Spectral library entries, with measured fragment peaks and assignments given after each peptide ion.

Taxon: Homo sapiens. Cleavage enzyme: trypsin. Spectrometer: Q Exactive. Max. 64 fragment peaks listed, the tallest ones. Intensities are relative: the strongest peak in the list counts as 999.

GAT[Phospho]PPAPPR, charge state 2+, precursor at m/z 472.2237
129.102 305
136.062 558
147.020 63
152.057 330
153.103 288
167.082 121
175.119 144 y1
181.097 408
188.092 74
203.103 473
212.103 151 b3-H3PO4
224.078 74
269.160 110 y5++
278.149 160
316.867 72
317.686 573 y6++
356.030 121
359.206 453 y7-H3PO4++
369.224 434 y3
377.220 87
440.260 332 y4
537.315 999 y5
566.679 76
573.989 84
625.341 102
634.368 532 y6
873.775 101
Confidence: 0.99

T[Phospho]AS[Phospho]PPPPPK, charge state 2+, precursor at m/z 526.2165
127.086 76
129.102 85 y1-H2O
136.062 443
143.594 45
152.057 698
155.082 142 b2-H3PO4
167.082 78
180.077 48
195.113 80
222.617 81
224.103 482
236.613 82
243.959 44
244.162 280 y2
258.135 71
264.134 209
285.140 89
288.375 45
294.087 58
315.914 47
316.692 145 y6++
317.199 26
322.080 71 b3-H3PO4
325.145 53
341.218 317 y3
348.071 49
351.205 68 y7-H3PO4++
361.220 62
369.187 55
378.895 113
406.721 999
428.241 300
438.273 653 y4
535.326 320 y5
557.320 54
613.242 59 b6-H3PO4
632.374 418 y6
Confidence: 0.99